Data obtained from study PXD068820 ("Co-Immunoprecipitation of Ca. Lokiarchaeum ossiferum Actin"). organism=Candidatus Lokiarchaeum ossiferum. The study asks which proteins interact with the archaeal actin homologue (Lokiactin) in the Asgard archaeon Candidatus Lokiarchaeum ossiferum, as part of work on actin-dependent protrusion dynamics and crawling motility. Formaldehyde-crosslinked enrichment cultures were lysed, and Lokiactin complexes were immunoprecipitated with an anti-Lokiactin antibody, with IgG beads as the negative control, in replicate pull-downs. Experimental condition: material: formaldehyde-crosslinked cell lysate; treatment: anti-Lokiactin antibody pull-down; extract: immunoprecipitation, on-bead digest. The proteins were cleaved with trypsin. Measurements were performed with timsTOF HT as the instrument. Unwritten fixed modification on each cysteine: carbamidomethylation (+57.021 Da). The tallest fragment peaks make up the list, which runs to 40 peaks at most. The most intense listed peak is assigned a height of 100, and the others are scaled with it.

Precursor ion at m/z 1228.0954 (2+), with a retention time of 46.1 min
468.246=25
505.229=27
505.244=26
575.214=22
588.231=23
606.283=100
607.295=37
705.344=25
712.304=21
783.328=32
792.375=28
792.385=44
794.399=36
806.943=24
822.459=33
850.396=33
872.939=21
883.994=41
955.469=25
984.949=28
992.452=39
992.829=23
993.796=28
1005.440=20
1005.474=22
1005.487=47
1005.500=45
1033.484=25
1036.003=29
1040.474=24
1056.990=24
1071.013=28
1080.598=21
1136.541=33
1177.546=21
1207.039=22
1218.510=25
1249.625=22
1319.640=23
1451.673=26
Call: LAAETAYETQQLMGGVSVTDNTR (0.90)
Modifications: none; Formula: C102H167N29O39S; Theoretical neutral mass: 2454.1697 Da; Error: +2.7 ppm; Explained intensity: 31%; Bonds covered: 8 of 22; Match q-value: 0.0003; Source protein: Crotonobetainyl-CoA reductase (NEF87_000713, A0ABY6HLN8); Residues: 373-395; Residues the ladder does not order: L1-E4, T5-Q11, G14-V16, D20-R23
Ion assignments: [(505.229, "y4"), (606.283, "y5"), (705.344, "y6"), (792.385, "y7"), (1005.500, "y10"), (1136.541, "y11"), (1249.625, "y12"), (1036.003, "y19(2+)"), (1319.640, "b12"), (468.246, "b5-H2O")]